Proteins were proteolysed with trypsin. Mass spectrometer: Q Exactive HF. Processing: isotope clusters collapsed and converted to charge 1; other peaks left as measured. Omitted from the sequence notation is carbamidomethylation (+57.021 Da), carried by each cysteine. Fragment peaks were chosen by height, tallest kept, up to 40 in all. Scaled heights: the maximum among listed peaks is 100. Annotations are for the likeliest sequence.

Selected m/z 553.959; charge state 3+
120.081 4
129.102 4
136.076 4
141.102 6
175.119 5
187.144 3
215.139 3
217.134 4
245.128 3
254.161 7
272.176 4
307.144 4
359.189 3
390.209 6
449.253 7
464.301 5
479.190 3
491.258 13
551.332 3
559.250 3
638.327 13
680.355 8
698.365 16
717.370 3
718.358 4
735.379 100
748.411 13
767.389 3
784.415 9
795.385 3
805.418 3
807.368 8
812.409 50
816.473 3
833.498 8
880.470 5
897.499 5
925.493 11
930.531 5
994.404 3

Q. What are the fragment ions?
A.
175.119 y1
390.209 y4
491.258 y5
638.327 y6
735.379 y7
254.161 b2
464.301 b4
551.332 b5
698.365 b6
812.409 b7
925.493 b8
245.128 y2-NH3
717.370 y7-H2O
718.358 y7-NH3
359.189 y7-H2O²⁺
680.355 b6-H2O
748.411 b7-CH4SO
795.385 b7-NH3
784.415 a7
897.499 a8
120.081 imm F

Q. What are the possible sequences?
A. PRPISM[+15.9949]NLPFTGASR, probability 99%